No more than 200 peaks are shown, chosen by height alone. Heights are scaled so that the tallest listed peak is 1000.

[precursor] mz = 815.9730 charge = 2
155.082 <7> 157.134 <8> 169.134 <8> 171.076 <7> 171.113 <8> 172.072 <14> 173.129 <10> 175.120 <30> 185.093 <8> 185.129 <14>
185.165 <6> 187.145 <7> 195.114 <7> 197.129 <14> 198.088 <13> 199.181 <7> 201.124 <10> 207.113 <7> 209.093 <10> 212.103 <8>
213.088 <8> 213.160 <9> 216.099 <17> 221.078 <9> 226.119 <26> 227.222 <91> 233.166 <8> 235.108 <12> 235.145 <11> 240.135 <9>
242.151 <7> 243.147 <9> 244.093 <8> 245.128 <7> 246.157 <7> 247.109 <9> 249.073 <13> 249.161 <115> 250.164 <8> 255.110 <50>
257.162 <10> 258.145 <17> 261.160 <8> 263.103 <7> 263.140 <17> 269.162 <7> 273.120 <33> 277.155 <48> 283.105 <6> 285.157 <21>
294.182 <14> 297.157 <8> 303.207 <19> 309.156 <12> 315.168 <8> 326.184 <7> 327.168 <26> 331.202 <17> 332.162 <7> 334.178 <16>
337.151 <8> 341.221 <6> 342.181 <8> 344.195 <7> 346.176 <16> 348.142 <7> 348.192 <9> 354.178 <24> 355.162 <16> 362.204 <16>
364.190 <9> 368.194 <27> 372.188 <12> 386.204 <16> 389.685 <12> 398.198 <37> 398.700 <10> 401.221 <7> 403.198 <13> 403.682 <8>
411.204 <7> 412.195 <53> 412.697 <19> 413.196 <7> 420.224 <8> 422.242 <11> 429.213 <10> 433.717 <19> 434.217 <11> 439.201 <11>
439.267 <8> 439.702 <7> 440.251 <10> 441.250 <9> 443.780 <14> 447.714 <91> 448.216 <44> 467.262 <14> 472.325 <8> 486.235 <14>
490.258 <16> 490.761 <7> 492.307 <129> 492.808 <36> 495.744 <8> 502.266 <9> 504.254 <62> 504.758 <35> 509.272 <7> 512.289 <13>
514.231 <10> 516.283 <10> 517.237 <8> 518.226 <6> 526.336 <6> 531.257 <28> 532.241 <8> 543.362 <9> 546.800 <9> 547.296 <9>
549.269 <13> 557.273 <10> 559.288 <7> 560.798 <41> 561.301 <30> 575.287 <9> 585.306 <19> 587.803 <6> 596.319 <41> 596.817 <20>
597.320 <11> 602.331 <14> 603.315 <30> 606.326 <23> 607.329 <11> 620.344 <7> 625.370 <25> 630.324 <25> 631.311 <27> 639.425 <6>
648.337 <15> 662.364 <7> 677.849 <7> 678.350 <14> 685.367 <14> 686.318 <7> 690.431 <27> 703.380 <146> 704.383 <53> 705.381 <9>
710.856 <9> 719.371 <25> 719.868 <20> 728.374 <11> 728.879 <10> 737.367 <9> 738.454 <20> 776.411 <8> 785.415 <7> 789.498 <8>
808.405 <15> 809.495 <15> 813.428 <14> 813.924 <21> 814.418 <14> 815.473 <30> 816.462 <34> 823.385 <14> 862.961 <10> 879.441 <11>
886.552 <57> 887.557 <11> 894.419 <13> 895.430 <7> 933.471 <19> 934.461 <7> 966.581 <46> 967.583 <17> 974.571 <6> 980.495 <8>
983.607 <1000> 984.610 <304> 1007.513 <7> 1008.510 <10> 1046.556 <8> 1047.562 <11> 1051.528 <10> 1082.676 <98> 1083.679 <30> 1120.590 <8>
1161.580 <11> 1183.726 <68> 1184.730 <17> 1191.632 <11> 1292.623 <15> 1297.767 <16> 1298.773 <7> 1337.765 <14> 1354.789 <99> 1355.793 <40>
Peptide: YLGNTVPPVFAIIAR
Match confidence: 99%
Modifications: none | Precursor error: +4.4 ppm | Bond coverage: 12 of 14 | Source protein: Vitellogenin 2 (vtg2, Q1MTC4) | Measured neutral mass: 1629.931 Da | Residues the ladder does not order: Y1-L2
Fragment annotation:
ion	m/z
int. AI-28	157.134
int. VP-28	169.134
int. LG	171.113
int. GN	172.072
int. TV-28	173.129
y1	175.120
int. AI	185.129
int. PP	195.114
int. VP	197.129
int. NT-18	198.088
int. TV	201.124
int. NT	216.099
y2	246.157
a2	249.161
a2 isotope	250.164
int. GNT-18	255.110
int. GNT	273.120
b2	277.155
int. LGN	285.157
int. VPP	294.182
int. NTV-18	297.157
int. NTV	315.168
b3	334.178
int. GNTV	372.188
int. LGNT	386.204
int. PPVF	441.250
y8(2+)	443.780
y4	472.325
y9(2+)	492.307
y9(2+) isotope	492.808
int. PPVFA	512.289
y5-17	526.336
b5-18	531.257
b5-17	532.241
y5	543.362
b5	549.269
a6	620.344
int. PPVFAI	625.370
b6-18	630.324
b6-17	631.311
b6	648.337
y6	690.431
y7	789.498
y8	886.552
y8 isotope	887.557
y9-17	966.581
y9-17 isotope	967.583
y9	983.607
y9 isotope	984.610
y10	1082.676
y10 isotope	1083.679
y11	1183.726
y11 isotope	1184.730
y12	1297.767
y12 isotope	1298.773
y13-17	1337.765
y13	1354.789
y13 isotope	1355.793

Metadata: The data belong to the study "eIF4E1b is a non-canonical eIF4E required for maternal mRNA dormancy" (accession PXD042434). The sample comes from Danio rerio. Proteins were cut into peptides with trypsin. Fragmentation | HCD.